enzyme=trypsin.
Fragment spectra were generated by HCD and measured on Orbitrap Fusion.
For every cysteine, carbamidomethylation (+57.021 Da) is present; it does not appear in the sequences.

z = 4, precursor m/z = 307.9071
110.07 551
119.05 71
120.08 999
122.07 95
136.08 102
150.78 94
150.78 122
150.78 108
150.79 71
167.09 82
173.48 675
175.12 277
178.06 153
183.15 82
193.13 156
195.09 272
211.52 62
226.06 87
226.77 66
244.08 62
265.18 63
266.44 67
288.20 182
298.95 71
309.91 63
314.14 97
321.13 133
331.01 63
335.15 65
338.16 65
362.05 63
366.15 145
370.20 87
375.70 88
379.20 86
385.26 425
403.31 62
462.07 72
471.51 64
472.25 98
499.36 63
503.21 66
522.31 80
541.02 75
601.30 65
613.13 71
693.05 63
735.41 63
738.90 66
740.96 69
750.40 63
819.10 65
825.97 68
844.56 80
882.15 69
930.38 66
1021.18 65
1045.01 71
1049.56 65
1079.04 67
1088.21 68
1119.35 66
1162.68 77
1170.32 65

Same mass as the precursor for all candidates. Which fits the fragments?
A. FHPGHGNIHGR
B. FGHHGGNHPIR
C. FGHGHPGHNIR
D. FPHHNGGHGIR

Option B. Totals of matched b and y ions: 1 for A, 7 for B, 2 for C and 2 for D.

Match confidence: 99%
Fragment ions:
* 110.07 = immonium H
* 120.08 = immonium F
* 175.12 = y(1)
* 193.13 = y(3)^2+
* 288.20 = y(2)
* 366.15 = internal HGGN
* 375.70 = y(7)^2+
* 385.26 = y(3)
* 522.31 = y(4)
* 750.40 = y(7)